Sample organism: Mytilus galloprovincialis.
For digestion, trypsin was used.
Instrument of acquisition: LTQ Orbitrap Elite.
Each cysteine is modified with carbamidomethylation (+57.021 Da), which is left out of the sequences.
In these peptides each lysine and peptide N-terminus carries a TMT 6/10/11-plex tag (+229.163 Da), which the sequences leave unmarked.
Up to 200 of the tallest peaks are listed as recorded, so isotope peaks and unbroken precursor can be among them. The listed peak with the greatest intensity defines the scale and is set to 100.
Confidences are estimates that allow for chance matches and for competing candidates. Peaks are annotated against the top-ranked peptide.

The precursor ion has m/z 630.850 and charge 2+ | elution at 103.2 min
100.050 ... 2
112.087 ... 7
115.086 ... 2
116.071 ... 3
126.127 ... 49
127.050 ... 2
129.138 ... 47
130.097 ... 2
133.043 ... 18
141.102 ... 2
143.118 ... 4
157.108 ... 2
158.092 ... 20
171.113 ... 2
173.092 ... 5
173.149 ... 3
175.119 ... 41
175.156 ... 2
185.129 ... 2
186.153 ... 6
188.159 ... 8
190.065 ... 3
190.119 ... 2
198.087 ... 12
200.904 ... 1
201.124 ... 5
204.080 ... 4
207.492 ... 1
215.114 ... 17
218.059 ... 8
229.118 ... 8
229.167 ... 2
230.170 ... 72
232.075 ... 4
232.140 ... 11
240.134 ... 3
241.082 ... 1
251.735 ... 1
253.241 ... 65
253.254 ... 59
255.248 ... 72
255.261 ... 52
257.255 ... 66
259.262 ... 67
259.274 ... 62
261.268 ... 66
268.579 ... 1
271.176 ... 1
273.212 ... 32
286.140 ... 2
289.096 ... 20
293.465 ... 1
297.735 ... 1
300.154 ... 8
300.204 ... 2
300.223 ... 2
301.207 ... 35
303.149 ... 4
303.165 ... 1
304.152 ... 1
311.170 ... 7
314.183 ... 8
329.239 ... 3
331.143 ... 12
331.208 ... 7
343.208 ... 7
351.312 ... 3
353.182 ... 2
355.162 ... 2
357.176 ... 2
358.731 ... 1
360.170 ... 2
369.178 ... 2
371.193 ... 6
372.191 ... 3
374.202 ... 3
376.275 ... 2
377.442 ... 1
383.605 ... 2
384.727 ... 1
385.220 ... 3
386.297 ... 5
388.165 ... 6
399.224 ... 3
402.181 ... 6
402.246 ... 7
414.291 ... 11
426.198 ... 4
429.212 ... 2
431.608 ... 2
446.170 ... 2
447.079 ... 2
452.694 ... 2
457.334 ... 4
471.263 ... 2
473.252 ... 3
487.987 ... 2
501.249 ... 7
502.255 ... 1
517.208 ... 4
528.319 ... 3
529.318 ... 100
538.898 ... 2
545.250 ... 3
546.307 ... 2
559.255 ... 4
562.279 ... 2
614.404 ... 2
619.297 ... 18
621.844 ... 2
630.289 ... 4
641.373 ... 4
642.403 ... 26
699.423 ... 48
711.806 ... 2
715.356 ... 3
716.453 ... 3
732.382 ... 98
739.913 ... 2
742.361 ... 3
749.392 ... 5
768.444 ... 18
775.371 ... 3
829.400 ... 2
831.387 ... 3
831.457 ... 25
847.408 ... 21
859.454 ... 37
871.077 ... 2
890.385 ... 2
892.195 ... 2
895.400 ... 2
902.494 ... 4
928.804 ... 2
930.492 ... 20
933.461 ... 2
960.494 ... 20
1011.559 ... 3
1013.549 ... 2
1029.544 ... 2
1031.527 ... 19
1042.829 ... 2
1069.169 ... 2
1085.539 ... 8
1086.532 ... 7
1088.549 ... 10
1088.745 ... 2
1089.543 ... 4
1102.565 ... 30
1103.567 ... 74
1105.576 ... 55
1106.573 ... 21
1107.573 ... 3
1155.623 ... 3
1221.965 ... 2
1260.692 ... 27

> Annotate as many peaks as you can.
175.12 [y1]; 232.14 [y2]; 331.21 [y3]; 402.25 [y4]; 562.28 [y5]; 619.30 [y6]; 732.38 [y7]; 847.41 [y8]; 960.49 [y9]; 301.21 [b1]; 414.29 [b2]; 529.32 [b3]; 642.40 [b4]; 699.42 [b5]; 859.45 [b6]; 930.49 [b7]; 157.11 [y1-18]; 158.09 [y1-17]; 215.11 [y2-17]; 314.18 [y3-17]; 385.22 [y4-17]; 545.25 [y5-17]; 715.36 [y7-17]; 829.40 [y8-18]; 273.21 [a1]; 386.30 [a2]; 614.40 [a4]; 831.46 [a6]; 902.49 [a7]; 621.84 [p-18^2]; 1260.69 [p]; 286.14 [int DIG]; 289.10 [int GCA]; 331.14 [int IGC]; 388.17 [int GCAV]; 399.22 [int LDIG]; 402.18 [int IGCA]; 446.17 [int DIGC]; 112.09 [Imm-R-17]; 133.04 [Imm-C(cam)]; 230.17 [tag ion]; 126.13 [reporter]; 129.14 [reporter]

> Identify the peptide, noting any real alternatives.
ALDIGCAVGR
How sure: almost certain, 99%

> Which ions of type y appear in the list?
y1, y2, y3, y4, y5, y6, y7, y8 and y9.